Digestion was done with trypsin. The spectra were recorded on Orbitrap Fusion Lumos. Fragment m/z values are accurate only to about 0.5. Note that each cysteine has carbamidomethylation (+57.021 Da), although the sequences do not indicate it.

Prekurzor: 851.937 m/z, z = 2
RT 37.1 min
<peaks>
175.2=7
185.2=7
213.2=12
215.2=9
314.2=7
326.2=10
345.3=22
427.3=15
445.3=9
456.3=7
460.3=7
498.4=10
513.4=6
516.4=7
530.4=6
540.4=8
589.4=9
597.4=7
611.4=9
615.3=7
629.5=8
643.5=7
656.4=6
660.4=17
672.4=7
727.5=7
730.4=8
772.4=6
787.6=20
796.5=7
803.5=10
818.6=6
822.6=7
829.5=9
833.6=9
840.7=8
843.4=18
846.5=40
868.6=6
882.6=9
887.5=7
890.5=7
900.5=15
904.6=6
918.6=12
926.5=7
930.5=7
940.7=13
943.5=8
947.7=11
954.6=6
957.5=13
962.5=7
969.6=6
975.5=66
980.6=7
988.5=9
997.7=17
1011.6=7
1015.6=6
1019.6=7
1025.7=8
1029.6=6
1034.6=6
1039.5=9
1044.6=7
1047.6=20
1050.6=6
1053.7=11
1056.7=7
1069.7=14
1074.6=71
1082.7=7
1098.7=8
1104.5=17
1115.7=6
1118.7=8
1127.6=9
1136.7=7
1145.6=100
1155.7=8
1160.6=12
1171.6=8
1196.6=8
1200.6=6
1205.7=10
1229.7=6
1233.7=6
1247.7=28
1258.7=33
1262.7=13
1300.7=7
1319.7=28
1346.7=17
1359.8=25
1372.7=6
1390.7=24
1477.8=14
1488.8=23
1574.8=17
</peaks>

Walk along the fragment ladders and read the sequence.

The uncharged mass of the precursor at m/z 851.937 (2+) is 1701.859 Da.

y series, C-terminal end first, starting from the mass of water plus a proton (19.018):
y1 175.2: +156.2 = R
y3 345.3: +170.1 = maybe A + V, or G + L/I; order not shown
y4 460.3: +115.0 = D
y5 589.4: +129.1 = E
y6 660.4: +71.0 = A
y7 846.5: +186.1 = W
y8 975.5: +129.0 = E
y9 1074.6: +99.1 = V
y10 1145.6: +71.0 = A
y11 1258.7: +113.1 = L/I
y12 1359.8: +101.1 = T
y13 1488.8: +129.0 = E
End of the y ladder to MH+: 214.1 = maybe D + V, or L/I + T; order not shown

For the b series, read from the N-terminus and start from a proton (1.007):
b2 215.2: +214.2 = maybe D + V, or L/I + T; order not shown
b4 445.3: +230.1 = maybe D + D, or E + T, or M + V; order not shown
b6 629.5: +184.2 = maybe A + L/I, or P + S; order not shown

Result: <214.2>ETLAVEWAED<170.1>R, incomplete where a mass is shown. L stands for leucine or isoleucine, which have the same mass.

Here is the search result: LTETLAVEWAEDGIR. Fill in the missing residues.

214.2 = LT (calculated 214.132)
170.1 = GI (calculated 170.106)
Its calculated mass is 1701.857 Da, and the precursor gives 1701.859.

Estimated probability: 0.99
Interpreted peaks: {"y1": 175.2, "b2": 215.2, "b3-H2O": 326.2, "y3": 345.3, "b4-H2O": 427.3, "b4": 445.3, "y4": 460.3, "a5": 530.4, "b5-H2O": 540.4, "y5": 589.4, "b6-H2O": 611.4, "b6": 629.5, "y6": 660.4, "y7-NH3 or a8": 829.5, "y7": 846.5, "y8-H2O": 957.5, "y8": 975.5, "b9-H2O": 1025.7, "y9-H2O": 1056.7, "y9": 1074.6, "y10-H2O": 1127.6, "y10": 1145.6, "y11": 1258.7, "y12": 1359.8, "y13": 1488.8}